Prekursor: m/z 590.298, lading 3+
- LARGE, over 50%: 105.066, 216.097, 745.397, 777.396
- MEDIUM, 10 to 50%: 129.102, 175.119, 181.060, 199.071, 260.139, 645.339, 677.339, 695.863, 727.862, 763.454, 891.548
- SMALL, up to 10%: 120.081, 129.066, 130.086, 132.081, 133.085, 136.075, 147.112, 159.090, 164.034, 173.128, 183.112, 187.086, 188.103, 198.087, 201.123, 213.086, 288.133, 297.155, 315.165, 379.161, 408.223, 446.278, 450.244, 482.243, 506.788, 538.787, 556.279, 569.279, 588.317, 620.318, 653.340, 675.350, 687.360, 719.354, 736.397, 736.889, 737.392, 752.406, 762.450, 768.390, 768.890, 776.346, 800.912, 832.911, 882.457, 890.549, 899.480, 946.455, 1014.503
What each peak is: 175.119 = y(1)+, 482.243 = y(7)++, 538.787 = y(8)++, 620.318 = y(9)++, 677.339 = y(10)++, 727.862 = y(11)++, 777.396 = y(12)++, 216.097 = b(2)+, 315.165 = b(3)+, 776.346 = y(5)-NH3+, 899.480 = y(7)-CH4SO+, 946.455 = y(7)-NH3+, 450.244 = y(7)-CH4SO++, 506.788 = y(8)-CH4SO++, 588.317 = y(9)-CH4SO++, 645.339 = y(10)-CH4SO++, 695.863 = y(11)-CH4SO++, 719.354 = y(11)-NH3++, 745.397 = y(12)-CH4SO++, 768.390 = y(12)-H2O++, 768.890 = y(12)-NH3++, 832.911 = y(13)-NH3++, 198.087 = b(2)-H2O+, 199.071 = b(2)-NH3+, 297.155 = b(3)-H2O+, 188.103 = a(2)+, 173.128 = int VT-CO, 183.112 = int VT-H2O, 201.123 = int VT, 379.161 = int TNY, 136.075 = Imm-Y, 159.090 = Imm-W
Interpretation: SQVTNYLGIEWM(ox)RR [secure]
PTMs: oxidation on M12; Theoretical neutral mass: 1767.8726 Da; Matched intensity: 61%; Bond coverage: 7 of 13; Taxon: Homo sapiens; Residues the ladder does not order: S1-Q2, G8-R13

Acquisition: Sample origin: Homo sapiens. Cleavage enzyme: trypsin. Peptide fragmentation: HCD.